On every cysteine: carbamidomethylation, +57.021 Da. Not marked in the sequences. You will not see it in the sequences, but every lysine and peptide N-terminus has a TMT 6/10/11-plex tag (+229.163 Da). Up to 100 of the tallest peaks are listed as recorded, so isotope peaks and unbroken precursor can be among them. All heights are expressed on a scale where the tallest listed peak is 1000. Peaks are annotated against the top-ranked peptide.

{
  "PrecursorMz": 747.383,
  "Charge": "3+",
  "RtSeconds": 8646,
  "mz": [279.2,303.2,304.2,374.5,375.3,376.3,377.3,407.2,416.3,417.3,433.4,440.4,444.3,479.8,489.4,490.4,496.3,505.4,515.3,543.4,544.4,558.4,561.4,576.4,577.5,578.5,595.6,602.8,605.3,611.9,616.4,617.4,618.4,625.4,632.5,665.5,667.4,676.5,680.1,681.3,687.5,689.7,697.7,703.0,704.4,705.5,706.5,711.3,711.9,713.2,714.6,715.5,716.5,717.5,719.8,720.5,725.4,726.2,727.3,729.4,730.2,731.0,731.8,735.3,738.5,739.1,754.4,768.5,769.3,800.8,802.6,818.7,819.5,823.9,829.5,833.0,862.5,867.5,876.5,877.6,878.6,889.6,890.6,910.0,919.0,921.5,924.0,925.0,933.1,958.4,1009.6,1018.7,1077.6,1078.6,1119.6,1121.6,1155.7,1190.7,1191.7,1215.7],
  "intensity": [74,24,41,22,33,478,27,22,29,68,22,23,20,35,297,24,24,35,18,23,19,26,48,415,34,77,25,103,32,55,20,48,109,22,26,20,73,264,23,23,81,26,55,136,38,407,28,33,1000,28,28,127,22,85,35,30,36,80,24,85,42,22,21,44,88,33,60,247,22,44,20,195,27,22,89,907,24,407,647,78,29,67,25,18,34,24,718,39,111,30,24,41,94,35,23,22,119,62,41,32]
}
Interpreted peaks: 376.3 [y1]; 377.3 [y1 M+1]; 489.4 [y2]; 490.4 [y2 M+1]; 496.3 [b2]; 558.4 [y3-H2O]; 576.4 [y3]; 577.5 [y3 M+1]; 602.8 [b7-H2O++]; 611.9 [b7++]; 625.4 [b3]; 676.5 [b8++]; 687.5 [y4-H2O]; 703.0 [b9-H2O++]; 705.5 [y4]; 706.5 [y4 M+1]; 711.9 [b9++]; 715.5 [y10++]; 768.5 [b10++]; 818.7 [y5]; 819.5 [y5 M+1]; 833.0 [b11++]; 867.5 [b12-H2O++]; 876.5 [b12++]; 889.6 [y6]; 890.6 [y6 M+1]; 924.0 [b13-H2O++]; 933.1 [b13++]; 958.4 [b5]; 1018.7 [y7]; 1119.6 [y8]; 1121.6 [b6]
Proposed sequence: EHEWM[+15.9949]YTEALESLK
ID confidence: high
PTMs: oxidation on M5
Chemical formula: C95[13C]8H156N20[15N]2O31S
Monoisotopic mass: 2239.1237 Da
Intensity explained: 71%
Bonds covered: 12 of 13
Source protein: SWI/SNF-related matrix-associated actin-dependent regulator of chromatin subfamily A containing DEAD/H box 1 (SMARCAD1, Q9H4L7)
Protein positions: 277-290
Taxon: Homo sapiens
Order taken from the database: E1-H2

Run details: Source species: Homo sapiens. The sample: run type: fraction series; strain: Jurkat; material: cells; health: T-cell acute lymphoblastic leukemia cell line; time: 4 hours; tmt channels: vehicle (DMSO) x3, ALV1 1 µM, ALV2 1 µM; fraction: 14. The digest was prepared with trypsin. Spectra from Orbitrap Fusion Lumos, fragmentation method CID. MS2 resolution: low (0.5 m/z tolerance).